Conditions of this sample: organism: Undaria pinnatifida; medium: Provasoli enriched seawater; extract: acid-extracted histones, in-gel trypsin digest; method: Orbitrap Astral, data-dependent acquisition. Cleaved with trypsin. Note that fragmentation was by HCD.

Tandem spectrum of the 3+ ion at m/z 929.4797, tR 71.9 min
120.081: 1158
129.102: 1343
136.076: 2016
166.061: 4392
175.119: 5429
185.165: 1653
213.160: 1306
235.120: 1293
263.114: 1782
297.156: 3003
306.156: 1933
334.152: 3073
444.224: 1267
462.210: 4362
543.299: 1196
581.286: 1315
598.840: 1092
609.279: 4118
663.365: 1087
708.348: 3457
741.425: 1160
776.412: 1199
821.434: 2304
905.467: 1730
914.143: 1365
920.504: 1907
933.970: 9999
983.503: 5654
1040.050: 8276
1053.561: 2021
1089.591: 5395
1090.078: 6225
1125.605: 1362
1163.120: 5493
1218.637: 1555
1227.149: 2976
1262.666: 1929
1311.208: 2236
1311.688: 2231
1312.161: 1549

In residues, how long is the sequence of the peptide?
The peptide has 25 residues.

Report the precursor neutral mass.
The calculation (m/z − 1.00728) × 3 returns 2785.417 Da.

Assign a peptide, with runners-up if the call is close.
[+27.9949]-HPAQFVLVGSGNPEEGELRPQLLDR, very likely, 90%

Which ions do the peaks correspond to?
{"immonium F": 120.081, "b1": 166.061, "y1": 175.119, "int VL-CO": 185.165, "int VL": 213.160, "a2": 235.120, "b2": 263.114, "int PAQ": 297.156, "a3": 306.156, "b3": 334.152, "int PAQF": 444.224, "b4": 462.210, "a5": 581.286, "y10++": 598.840, "b5": 609.279, "y11++": 663.365, "b6": 708.348, "y6": 741.425, "y13++": 776.412, "b7": 821.434, "y16++": 905.467, "b8": 920.504, "y17++": 933.970, "y18++": 983.503, "y19++": 1040.050, "y20++": 1089.591, "y21++": 1163.120, "y22-NH3++": 1218.637, "y22++": 1227.149, "y23++": 1262.666, "y24++": 1311.208}